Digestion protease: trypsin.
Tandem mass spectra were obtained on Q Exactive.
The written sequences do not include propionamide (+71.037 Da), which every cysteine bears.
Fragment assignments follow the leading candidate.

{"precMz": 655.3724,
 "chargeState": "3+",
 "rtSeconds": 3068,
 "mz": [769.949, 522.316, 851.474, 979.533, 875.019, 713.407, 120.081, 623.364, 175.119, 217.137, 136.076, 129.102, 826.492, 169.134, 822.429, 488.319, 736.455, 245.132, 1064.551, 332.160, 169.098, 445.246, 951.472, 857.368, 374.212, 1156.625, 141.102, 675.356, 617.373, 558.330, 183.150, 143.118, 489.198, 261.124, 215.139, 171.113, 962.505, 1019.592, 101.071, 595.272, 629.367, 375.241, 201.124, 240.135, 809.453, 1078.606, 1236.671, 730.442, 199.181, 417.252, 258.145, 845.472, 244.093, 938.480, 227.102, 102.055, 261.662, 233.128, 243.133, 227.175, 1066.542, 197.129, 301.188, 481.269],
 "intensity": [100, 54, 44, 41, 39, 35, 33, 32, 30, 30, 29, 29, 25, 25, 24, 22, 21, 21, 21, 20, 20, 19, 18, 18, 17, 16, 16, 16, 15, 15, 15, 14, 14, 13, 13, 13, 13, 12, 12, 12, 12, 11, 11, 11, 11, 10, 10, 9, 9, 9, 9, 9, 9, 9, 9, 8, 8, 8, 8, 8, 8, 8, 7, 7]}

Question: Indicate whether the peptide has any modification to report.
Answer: Nope.

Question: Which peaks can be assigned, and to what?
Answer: y1 +R 175.119, y4 +PHL 522.316, y4^2 261.662, y5 +T 623.364, y6 +I 736.455, y7 +D 851.474, y8 +Q 979.533, y9 +V 1078.606, y11 +SA 1236.671, b2 +AP 169.098, b3 +Y 332.160, b4 +L 445.246, b5 +I 558.330, b6 +A 629.367, y8-NH3 962.505, y8-H2O^2 481.269, a2 141.102, a4 417.252, int AVS-H2O 240.135, int AVS 258.145, Imm-Q 101.071, Imm-Y 136.076

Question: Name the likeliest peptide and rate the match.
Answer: APYLIAVSAVQDITPHLR, 99%

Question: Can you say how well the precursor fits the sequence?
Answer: The error is +3.2 ppm, given a calculated m/z of 655.3703.

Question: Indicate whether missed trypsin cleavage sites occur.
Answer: No missed cleavages.

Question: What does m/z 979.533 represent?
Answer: m/z: 979.533 | Ion: y8 | Description: the last 8 residues (QDITPHLR), charge 1+